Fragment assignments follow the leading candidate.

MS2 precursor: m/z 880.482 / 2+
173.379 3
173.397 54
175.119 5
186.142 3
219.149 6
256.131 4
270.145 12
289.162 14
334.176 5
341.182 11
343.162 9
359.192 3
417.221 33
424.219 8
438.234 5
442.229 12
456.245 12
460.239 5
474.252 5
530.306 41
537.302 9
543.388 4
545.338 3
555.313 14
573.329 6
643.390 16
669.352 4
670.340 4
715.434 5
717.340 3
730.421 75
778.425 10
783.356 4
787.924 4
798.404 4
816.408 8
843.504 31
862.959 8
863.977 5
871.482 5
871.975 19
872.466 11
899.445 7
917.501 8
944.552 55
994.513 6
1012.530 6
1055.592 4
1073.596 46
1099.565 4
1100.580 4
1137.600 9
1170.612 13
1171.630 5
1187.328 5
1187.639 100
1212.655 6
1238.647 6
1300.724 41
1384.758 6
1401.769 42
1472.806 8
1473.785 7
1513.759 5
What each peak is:
m/z 175.119: y(1)
m/z 289.162: y(2)
m/z 417.221: y(3)
m/z 530.306: y(4)
m/z 643.390: y(5)
m/z 730.421: y(6)
m/z 843.504: y(7)
m/z 944.552: y(8)
m/z 1073.596: y(9)
m/z 537.302: y(9)^2+
m/z 1187.639: y(10)
m/z 1300.724: y(11)
m/z 1401.769: y(12)
m/z 1472.806: y(13)
m/z 359.192: b(4)
m/z 460.239: b(5)
m/z 573.329: b(6)
m/z 816.408: b(8)
m/z 1055.592: y(9)-H2O
m/z 1170.612: y(10)-NH3
m/z 778.425: y(14)-H2O^2+
m/z 270.145: b(3)-H2O
m/z 341.182: b(4)-H2O
m/z 442.229: b(5)-H2O
m/z 555.313: b(6)-H2O
m/z 669.352: b(7)-H2O
m/z 670.340: b(7)-NH3
m/z 798.404: b(8)-H2O
m/z 899.445: b(9)-H2O
m/z 1012.530: b(10)-H2O
m/z 1099.565: b(11)-H2O
m/z 1212.655: b(12)-H2O
m/z 871.482: precursor-H2O^2+
m/z 871.975: precursor-NH3^2+
Best match: VSTATLNETISIIQNR
Match probability: 99%
Modifications: none; Calculated mass: 1758.9476 Da; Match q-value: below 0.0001; Protein match: Protein translocase subunit SecD (secD, A0A0D8FXC6); Precursor neutral mass: 1758.949 Da; Order taken from the database: V1-T3

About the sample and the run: The sample analysed here came from Ferrimicrobium acidiphilum DSM 19497. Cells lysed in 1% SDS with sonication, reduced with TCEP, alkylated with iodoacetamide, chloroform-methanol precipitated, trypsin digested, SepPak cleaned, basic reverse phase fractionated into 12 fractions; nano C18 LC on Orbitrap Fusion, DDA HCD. Sample conditions: run type: fraction series; strain: DSM 19497; material: cells; fraction: basic reverse phase fraction 01. The proteins had been digested by trypsin. Fragmentation by HCD; spectra measured on Orbitrap Fusion.